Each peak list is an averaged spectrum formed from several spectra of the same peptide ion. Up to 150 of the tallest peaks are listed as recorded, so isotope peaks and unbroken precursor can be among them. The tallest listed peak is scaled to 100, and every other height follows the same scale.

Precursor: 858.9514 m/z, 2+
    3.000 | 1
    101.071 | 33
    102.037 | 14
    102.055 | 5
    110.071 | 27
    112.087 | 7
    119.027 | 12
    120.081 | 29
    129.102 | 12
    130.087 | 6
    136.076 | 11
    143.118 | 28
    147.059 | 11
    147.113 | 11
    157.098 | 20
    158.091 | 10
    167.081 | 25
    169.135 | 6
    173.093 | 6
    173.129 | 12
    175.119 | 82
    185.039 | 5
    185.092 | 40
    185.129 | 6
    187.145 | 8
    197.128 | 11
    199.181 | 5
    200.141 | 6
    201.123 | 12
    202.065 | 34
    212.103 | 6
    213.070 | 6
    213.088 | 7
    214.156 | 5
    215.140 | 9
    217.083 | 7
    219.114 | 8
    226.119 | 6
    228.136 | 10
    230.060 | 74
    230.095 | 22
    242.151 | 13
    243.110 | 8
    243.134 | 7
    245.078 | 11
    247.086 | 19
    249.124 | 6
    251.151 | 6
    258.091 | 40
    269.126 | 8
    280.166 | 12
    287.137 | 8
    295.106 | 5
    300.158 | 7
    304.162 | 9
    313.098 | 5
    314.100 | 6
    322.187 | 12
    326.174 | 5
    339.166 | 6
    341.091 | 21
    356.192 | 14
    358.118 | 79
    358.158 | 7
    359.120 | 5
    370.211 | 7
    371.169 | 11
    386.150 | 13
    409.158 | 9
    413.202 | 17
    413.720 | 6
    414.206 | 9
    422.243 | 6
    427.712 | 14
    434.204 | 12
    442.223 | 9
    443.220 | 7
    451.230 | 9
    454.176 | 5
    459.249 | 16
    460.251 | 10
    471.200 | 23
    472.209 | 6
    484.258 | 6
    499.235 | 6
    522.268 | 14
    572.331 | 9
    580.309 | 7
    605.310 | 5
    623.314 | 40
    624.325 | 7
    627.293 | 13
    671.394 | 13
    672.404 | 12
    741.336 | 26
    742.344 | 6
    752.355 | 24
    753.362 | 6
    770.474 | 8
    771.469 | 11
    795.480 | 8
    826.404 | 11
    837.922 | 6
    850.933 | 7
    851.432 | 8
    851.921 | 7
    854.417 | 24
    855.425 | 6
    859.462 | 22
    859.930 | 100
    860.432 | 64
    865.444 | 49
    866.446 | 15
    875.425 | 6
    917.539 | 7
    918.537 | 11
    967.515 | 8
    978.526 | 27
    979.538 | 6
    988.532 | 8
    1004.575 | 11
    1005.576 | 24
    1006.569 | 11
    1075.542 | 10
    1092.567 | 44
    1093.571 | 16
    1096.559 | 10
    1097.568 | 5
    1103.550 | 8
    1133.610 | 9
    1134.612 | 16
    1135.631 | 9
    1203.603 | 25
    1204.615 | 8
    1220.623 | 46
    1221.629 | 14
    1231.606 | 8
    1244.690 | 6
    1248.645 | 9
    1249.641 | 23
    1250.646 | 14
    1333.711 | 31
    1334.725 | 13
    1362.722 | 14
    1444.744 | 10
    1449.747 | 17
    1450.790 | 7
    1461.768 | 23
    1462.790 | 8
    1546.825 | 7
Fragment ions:
- 175.119: y1
- 322.187: y2
- 459.249: y3
- 572.331: y4
- 671.394: y5
- 770.474: y6
- 918.537: y7
- 1005.576: y8
- 1134.612: y9
- 1249.641: y10
- 1362.722: y11
- 1449.747: y12
- 1546.825: y13
- 158.091: y1-NH3
- 442.223: y3-NH3
- 988.532: y8-NH3
- 1231.606: y10-H2O
- 143.118: a2
- 358.158: LDE internal
- 413.202: PSLD internal
- 102.055: imm(E)
- 110.071: imm(H)
- 112.087: imm(R-NH3)
- 120.081: imm(F)
- 414.206: PSLD internal iso1
- 460.251: y3 iso1
- 1006.569: y8 iso1
- 1135.631: y9 iso1
- 1250.646: y10 iso1
Suggested sequence: GIPSLDESF[+0.9840]VVIHFR
Estimated probability: 99%
Molecular formula: C80H121N19O23
Theoretical neutral mass: 1715.8883 Da
Share of listed intensity explained: 21%
Cleavages seen: 13 of 14
Species: Escherichia coli
Order not fixed by the main ion series: G1-I2

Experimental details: Taxonomy: Escherichia coli. Which fragmentation method? HCD.